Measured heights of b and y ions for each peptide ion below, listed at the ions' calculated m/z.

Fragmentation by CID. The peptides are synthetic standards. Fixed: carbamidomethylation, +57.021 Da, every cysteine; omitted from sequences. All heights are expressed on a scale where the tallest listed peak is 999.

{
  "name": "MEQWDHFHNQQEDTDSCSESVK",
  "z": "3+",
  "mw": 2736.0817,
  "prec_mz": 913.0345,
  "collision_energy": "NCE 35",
  "ions": [[261.090, 19, "b2"], [275.148, 8, "y5++"], [333.213, 75, "y3"], [355.163, 10, "y6++"], [389.149, 89, "b3"], [398.679, 5, "y7++"], [414.161, 9, "b6++"], [456.192, 86, "y8++"], [462.256, 35, "y4"], [487.695, 15, "b7++"], [549.288, 107, "y5"], [556.224, 53, "b8++"], [564.230, 28, "y10++"], [575.228, 73, "b4"], [613.246, 191, "b9++"], [677.275, 534, "b10++"], [690.255, 178, "b5"], [692.780, 48, "y12++"], [709.319, 161, "y6"], [741.304, 579, "b11++"], [796.351, 787, "y7"], [805.826, 821, "b12++"], [813.831, 99, "y14++"], [827.314, 209, "b6"], [863.339, 999, "b13++"], [882.360, 395, "y15++"], [955.895, 257, "y16++"], [971.376, 561, "b15++"], [974.383, 153, "b7"], [1012.425, 663, "y9"], [1014.892, 184, "b16++"], [1024.424, 534, "y17++"], [1081.938, 502, "y18++"], [1094.908, 76, "b17++"], [1111.441, 490, "b8"], [1127.452, 757, "y10"], [1138.424, 43, "b18++"], [1174.977, 671, "y19++"], [1202.945, 280, "b19++"], [1225.484, 156, "b9"], [1239.007, 138, "y20++"], [1246.461, 160, "b20++"], [1256.495, 536, "y11"], [1295.995, 102, "b21++"], [1303.528, 109, "y21++"], [1353.543, 130, "b10"], [1384.553, 175, "y12"], [1481.602, 19, "b11"], [1512.612, 39, "y13"], [1610.644, 30, "b12"], [1626.655, 31, "y14"], [1725.671, 4, "b13"], [1763.714, 16, "y15"], [1910.782, 9, "y16"]]
}

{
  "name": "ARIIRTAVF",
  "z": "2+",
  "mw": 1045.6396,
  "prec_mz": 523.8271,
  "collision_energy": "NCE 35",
  "ions": [[166.086, 261, "y1"], [228.146, 247, "b2"], [265.155, 233, "y2"], [297.174, 45, "y5++"], [305.711, 293, "b5++"], [336.192, 12, "y3"], [341.230, 295, "b3"], [353.716, 11, "y6++"], [356.235, 203, "b6++"], [391.753, 546, "b7++"], [410.258, 94, "y7++"], [437.239, 66, "y4"], [441.288, 799, "b8++"], [454.314, 129, "b4"], [488.309, 183, "y8++"], [593.341, 314, "y5"], [610.415, 54, "b5"], [706.425, 327, "y6"], [711.462, 16, "b6"], [782.500, 56, "b7"], [819.509, 999, "y7"], [881.568, 109, "b8"]]
}

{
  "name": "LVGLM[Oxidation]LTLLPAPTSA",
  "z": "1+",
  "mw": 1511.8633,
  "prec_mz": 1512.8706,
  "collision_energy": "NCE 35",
  "ions": [[446.225, 1, "y5"], [530.301, 8, "b5"], [543.277, 113, "y6"], [643.385, 22, "b6"], [656.361, 248, "y7"], [744.432, 71, "b7"], [769.445, 63, "y8"], [857.516, 399, "b8"], [870.493, 58, "y9"], [970.601, 999, "b9"], [983.577, 28, "y10"], [1067.653, 51, "b10"], [1130.613, 22, "y11"], [1138.690, 421, "b11"], [1235.743, 19, "b12"], [1243.697, 6, "y12"], [1300.718, 63, "y13"], [1336.791, 342, "b13"], [1399.786, 15, "y14"], [1423.823, 388, "b14"]]
}

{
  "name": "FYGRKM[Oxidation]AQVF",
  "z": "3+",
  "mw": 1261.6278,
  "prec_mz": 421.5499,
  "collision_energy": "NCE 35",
  "ions": [[166.086, 146, "y1"], [265.155, 13, "y2"], [311.139, 52, "b2"], [368.160, 3, "b3"], [370.194, 2, "y6++"], [393.213, 2, "y3"], [435.718, 4, "b7++"], [448.245, 1, "y7++"], [464.250, 1, "y4"], [499.747, 67, "b8++"], [524.262, 4, "b4"], [549.282, 999, "b9++"], [558.287, 189, "y9++"], [611.286, 1, "y5"], [652.357, 1, "b5"], [739.381, 1, "y6"], [799.392, 1, "b6"], [870.429, 1, "b7"], [952.503, 1, "y8"], [998.488, 1, "b8"]]
}

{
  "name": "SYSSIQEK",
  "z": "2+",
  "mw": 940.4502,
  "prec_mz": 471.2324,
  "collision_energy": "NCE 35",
  "ions": [[147.113, 34, "y1"], [251.103, 342, "b2"], [259.153, 13, "y4++"], [276.155, 23, "y2"], [338.135, 74, "b3"], [346.185, 18, "y6++"], [404.214, 57, "y3"], [425.167, 12, "b4"], [427.716, 26, "y7++"], [517.298, 35, "y4"], [538.251, 18, "b5"], [604.330, 128, "y5"], [666.309, 137, "b6"], [691.362, 999, "y6"], [795.352, 41, "b7"], [854.425, 6, "y7"]]
}

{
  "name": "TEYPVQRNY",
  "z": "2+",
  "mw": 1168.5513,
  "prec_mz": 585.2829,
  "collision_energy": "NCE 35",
  "ions": [[182.081, 5, "y1"], [231.098, 354, "b2"], [296.124, 19, "y2"], [340.180, 3, "y5++"], [388.706, 64, "y6++"], [394.161, 296, "b3"], [437.725, 4, "b7++"], [452.225, 126, "y3"], [470.238, 999, "y7++"], [491.214, 17, "b4"], [494.746, 142, "b8++"], [534.759, 5, "y8++"], [580.284, 30, "y4"], [590.282, 3, "b5"], [679.352, 29, "y5"], [718.341, 71, "b6"], [776.405, 898, "y6"], [874.442, 46, "b7"], [939.468, 411, "y7"], [988.485, 10, "b8"], [1068.511, 1, "y8"]]
}

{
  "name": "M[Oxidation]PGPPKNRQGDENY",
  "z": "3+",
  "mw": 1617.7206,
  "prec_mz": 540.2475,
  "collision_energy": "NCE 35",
  "ions": [[182.081, 67, "y1"], [245.095, 67, "b2"], [296.124, 19, "y2"], [302.117, 20, "b3"], [312.662, 1, "b6++"], [369.684, 2, "b7++"], [399.170, 17, "b4"], [425.167, 16, "y3"], [441.191, 19, "y7++"], [447.734, 23, "b8++"], [496.222, 12, "b5"], [498.212, 45, "y8++"], [511.764, 17, "b9++"], [540.194, 2, "y4"], [540.274, 2, "b10++"], [562.260, 3, "y9++"], [597.788, 146, "b11++"], [610.786, 9, "y10++"], [624.317, 6, "b6"], [659.313, 112, "y11++"], [662.309, 60, "b12++"], [687.823, 406, "y12++"], [719.331, 999, "b13++"], [725.274, 7, "y6"], [736.350, 180, "y13++"], [738.360, 7, "b7"], [881.375, 5, "y7"], [894.461, 2, "b8"], [995.418, 6, "y8"], [1022.520, 2, "b9"], [1079.542, 1, "b10"], [1123.513, 1, "y9"], [1194.568, 1, "b11"], [1220.565, 1, "y10"]]
}

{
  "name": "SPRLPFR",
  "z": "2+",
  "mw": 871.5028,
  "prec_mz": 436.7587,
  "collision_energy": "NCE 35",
  "ions": [[175.119, 497, "y1"], [185.092, 36, "b2"], [266.666, 2, "y4++"], [276.169, 58, "b5++"], [322.187, 35, "y2"], [341.193, 185, "b3"], [344.716, 218, "y5++"], [349.703, 61, "b6++"], [393.243, 158, "y6++"], [419.240, 999, "y3"], [454.277, 179, "b4"], [532.324, 602, "y4"], [551.330, 23, "b5"], [688.425, 9, "y5"], [698.398, 865, "b6"], [785.478, 1, "y6"]]
}

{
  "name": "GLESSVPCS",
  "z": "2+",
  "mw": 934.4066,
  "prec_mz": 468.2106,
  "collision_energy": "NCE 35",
  "ions": [[171.113, 32, "b2"], [266.081, 15, "y2"], [300.155, 40, "b3"], [363.133, 999, "y3"], [387.187, 15, "b4"], [462.202, 34, "y4"], [474.219, 5, "b5"], [549.234, 8, "y5"], [573.288, 529, "b6"], [636.266, 45, "y6"], [670.341, 7, "b7"], [765.308, 43, "y7"], [830.371, 202, "b8"], [878.392, 1, "y8"]]
}

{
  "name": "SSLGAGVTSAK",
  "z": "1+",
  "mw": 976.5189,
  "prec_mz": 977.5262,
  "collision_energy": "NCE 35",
  "ions": [[288.155, 2, "b3"], [305.182, 74, "y3"], [345.177, 27, "b4"], [406.230, 893, "y4"], [416.214, 110, "b5"], [473.235, 100, "b6"], [505.298, 185, "y5"], [562.320, 691, "y6"], [572.304, 168, "b7"], [633.357, 349, "y7"], [673.352, 171, "b8"], [690.378, 999, "y8"], [760.384, 126, "b9"], [803.462, 746, "y9"], [831.421, 216, "b10"], [890.494, 105, "y10"]]
}

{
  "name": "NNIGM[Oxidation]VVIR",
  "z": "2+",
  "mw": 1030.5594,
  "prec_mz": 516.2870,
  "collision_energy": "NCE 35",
  "ions": [[175.119, 147, "y1"], [229.093, 307, "b2"], [288.203, 192, "y2"], [317.191, 2, "y5++"], [342.177, 451, "b3"], [387.271, 107, "y3"], [399.199, 27, "b4"], [402.244, 302, "y7++"], [459.266, 59, "y8++"], [486.340, 86, "y4"], [546.234, 20, "b5"], [633.375, 61, "y5"], [645.302, 63, "b6"], [690.397, 999, "y6"], [744.371, 51, "b7"], [803.481, 283, "y7"], [857.455, 87, "b8"], [917.524, 1, "y8"]]
}